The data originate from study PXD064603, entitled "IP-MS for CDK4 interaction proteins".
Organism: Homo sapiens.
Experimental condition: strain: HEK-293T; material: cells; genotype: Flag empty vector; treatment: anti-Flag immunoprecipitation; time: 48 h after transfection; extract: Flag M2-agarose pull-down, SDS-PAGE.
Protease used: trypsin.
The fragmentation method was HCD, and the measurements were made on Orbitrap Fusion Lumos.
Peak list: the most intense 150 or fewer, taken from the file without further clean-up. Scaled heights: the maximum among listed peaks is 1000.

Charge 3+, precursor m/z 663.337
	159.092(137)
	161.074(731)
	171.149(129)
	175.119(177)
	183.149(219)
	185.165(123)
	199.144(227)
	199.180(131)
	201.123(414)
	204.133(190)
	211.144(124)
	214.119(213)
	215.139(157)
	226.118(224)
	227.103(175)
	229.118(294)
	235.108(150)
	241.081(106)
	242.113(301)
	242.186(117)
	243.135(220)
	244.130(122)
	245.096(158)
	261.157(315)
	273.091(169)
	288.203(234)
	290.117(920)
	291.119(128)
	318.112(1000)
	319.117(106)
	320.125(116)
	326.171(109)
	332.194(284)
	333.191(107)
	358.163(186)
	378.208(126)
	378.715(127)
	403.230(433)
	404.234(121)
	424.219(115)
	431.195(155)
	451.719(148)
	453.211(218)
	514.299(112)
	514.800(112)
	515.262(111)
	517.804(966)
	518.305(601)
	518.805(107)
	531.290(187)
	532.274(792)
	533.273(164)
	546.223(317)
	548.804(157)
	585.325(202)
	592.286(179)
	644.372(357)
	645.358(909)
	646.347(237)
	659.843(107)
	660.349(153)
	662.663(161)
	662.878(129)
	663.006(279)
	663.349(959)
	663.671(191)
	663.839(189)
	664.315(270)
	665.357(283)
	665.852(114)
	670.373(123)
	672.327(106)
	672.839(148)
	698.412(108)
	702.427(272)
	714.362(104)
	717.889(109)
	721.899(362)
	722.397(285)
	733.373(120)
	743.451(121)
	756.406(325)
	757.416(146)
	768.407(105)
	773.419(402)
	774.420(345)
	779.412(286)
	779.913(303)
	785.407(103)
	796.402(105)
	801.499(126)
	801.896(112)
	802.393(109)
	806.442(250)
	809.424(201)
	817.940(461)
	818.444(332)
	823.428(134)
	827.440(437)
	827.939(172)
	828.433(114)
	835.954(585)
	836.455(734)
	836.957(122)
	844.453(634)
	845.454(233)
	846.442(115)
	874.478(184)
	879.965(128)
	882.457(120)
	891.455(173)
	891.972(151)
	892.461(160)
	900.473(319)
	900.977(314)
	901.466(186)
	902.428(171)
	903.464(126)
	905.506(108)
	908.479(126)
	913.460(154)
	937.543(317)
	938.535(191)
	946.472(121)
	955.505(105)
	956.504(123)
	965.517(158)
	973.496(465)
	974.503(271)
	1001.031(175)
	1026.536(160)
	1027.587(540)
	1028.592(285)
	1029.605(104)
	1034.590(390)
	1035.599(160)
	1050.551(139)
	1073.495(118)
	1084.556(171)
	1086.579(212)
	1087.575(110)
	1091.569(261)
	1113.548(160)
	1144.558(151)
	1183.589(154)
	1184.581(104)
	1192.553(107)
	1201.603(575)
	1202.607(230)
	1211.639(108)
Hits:
* M[Carbamidomethyl]EIDLKDLEAQIEAANK	low, 60%
* [Carbamidomethyl]-MEIDLKDLEAQIEAANK	very low, 15%
* ME[Carbamidomethyl]IDLKDLEAQIEAANK	very low, 10%
Source protein: Myosin-10 (MYH10, P35580); Position in protein: 1622-1638; Observed mass: 1986.989 Da
Peak identities (first sequence): 161.07 -> a1, 201.12 -> internal ID-CO, 215.14 -> internal EI-CO, 229.12 -> internal ID, 242.19 -> internal LK, 243.14 -> internal EI, 244.13 -> y2-NH3, 261.16 -> y2, 290.12 -> a2, 291.12 -> a2 isotope, 318.11 -> b2, 319.12 -> b2 isotope, 332.19 -> y3, 358.16 -> internal EID, 378.21 -> y7-H2O(2+), 403.23 -> y4, 404.23 -> y4 isotope, 431.20 -> b3, 451.72 -> b7(2+), 532.27 -> y5, 533.27 -> y5 isotope, 546.22 -> b4, 645.36 -> y6, 665.36 -> y12(2+), 672.33 -> b11(2+), 721.90 -> y13(2+), 722.40 -> y13(2+) isotope, 773.42 -> y7, 774.42 -> y7 isotope, 779.41 -> y14(2+), 779.91 -> y14(2+) isotope, 835.95 -> y15(2+), 836.46 -> y15(2+) isotope, 836.96 -> y15(2+) 2nd isotope, 844.45 -> y8, 845.45 -> y8 isotope, 900.47 -> y16(2+), 900.98 -> y16(2+) isotope, 902.43 -> b7, 973.50 -> y9, 974.50 -> y9 isotope, 1086.58 -> y10, 1087.58 -> y10 isotope, 1144.56 -> b9, 1183.59 -> y11-H2O, 1201.60 -> y11, 1202.61 -> y11 isotope